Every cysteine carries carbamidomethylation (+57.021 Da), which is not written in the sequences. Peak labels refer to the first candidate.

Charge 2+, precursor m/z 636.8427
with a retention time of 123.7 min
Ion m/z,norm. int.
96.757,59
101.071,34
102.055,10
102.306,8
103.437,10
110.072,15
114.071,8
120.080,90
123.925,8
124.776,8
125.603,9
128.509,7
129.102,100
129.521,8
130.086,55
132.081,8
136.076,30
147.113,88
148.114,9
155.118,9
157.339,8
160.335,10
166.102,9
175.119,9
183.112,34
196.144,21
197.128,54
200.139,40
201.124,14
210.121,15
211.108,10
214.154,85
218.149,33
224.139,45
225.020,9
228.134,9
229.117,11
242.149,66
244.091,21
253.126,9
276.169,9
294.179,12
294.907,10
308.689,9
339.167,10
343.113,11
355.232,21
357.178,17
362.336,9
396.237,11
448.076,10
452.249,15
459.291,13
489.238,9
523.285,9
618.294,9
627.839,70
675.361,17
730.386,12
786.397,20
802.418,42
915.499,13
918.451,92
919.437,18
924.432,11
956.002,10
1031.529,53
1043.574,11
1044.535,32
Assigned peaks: [(101.071, "a1"), (129.102, "y1-18"), (130.086, "y1-17"), (147.113, "y1"), (148.114, "y1+i"), (200.139, "y2-18"), (201.124, "y2-17"), (214.154, "a2"), (218.149, "y2"), (224.139, "b2-18"), (229.117, "internal-ID"), (242.149, "b2"), (244.091, "internal-DQ"), (355.232, "b3"), (357.178, "internal-IDQ"), (452.249, "b4-18"), (459.291, "y4"), (627.839, "precursor-18^2"), (675.361, "y6"), (786.397, "y7-17"), (918.451, "y8"), (924.432, "b8-18"), (1031.529, "y9")]
Possible sequences:
* QLIDQTDQIAK (firm, 99%)
Modified residues: none; Calculated monoisotopic mass: 1271.6721 Da; Intensity explained: 56%; Cleavages seen: 6 of 10; Source protein: GOLD domain-containing protein (TRIADDRAFT_38009, B3S308); Measured neutral mass: 1271.671 Da

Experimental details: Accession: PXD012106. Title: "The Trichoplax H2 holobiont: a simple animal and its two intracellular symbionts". This sample is of Trichoplax sp. H2 origin. Sample conditions: material: whole animals. The protease here was trypsin. Fragment spectra were generated by HCD and measured on Q Exactive.